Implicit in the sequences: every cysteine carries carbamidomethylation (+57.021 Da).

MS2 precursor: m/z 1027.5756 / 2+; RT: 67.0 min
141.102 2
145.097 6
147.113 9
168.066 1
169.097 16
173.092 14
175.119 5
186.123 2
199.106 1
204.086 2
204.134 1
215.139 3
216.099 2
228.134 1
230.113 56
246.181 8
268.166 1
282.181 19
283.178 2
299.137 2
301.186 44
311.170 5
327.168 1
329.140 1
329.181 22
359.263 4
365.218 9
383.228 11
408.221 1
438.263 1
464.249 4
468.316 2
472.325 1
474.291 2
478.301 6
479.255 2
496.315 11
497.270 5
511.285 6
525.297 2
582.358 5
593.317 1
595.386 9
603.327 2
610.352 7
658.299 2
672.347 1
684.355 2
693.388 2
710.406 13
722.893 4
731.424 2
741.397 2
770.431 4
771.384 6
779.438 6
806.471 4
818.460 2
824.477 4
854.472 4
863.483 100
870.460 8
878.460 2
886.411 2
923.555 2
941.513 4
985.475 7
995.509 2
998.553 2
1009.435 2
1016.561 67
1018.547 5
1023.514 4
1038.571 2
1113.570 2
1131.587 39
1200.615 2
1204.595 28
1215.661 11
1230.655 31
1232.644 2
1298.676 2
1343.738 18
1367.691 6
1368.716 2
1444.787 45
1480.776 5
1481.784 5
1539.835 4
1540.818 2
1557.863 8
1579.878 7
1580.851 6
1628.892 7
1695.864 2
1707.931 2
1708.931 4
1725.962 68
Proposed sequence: TAGVPAITLVDPTSKEDIVK, 99%
Monoisotopic mass: 2053.1307 Da; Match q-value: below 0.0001; Measured neutral mass: 2053.137 Da
Marked peaks: 147.11 y1, 246.18 y2, 359.26 y3, 474.29 y4, 603.33 y5, 731.42 y6, 818.46 y7, 1016.56 y9, 1131.59 y10, 1230.66 y11, 1343.74 y12, 1444.79 y13, 722.89 y13²⁺, 1557.86 y14, 779.44 y14²⁺, 1628.89 y15, 1725.96 y16, 863.48 y16²⁺, 173.09 b2, 230.11 b3, 329.18 b4, 497.27 b6, 610.35 b7, 824.48 b9, 923.56 b10, 1038.57 b11, 1580.85 b16, 1695.86 b17, 998.55 y9-H2O, 1113.57 y10-H2O, 770.43 y14-H2O²⁺, 1707.93 y16-H2O, 1708.93 y16-NH3, 854.47 y16-H2O²⁺, 311.17 b4-H2O, 408.22 b5-H2O, 479.26 b6-H2O, 693.39 b8-H2O, 806.47 b9-H2O, 145.10 a2, 301.19 a4, 582.36 a7, 141.10 int PA-CO, 169.10 int PA, 199.11 int PT, 215.14 int IT, 228.13 int AGV, 268.17 int VPA, 282.18 int PAI, 383.23 int PAIT, 496.32 int PAITL, 658.30 int PTSKED

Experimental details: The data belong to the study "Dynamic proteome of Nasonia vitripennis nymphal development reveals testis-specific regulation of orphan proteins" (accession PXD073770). The biological source of the sample is Nasonia vitripennis. Enzyme: trypsin. Data were collected on Q Exactive HF.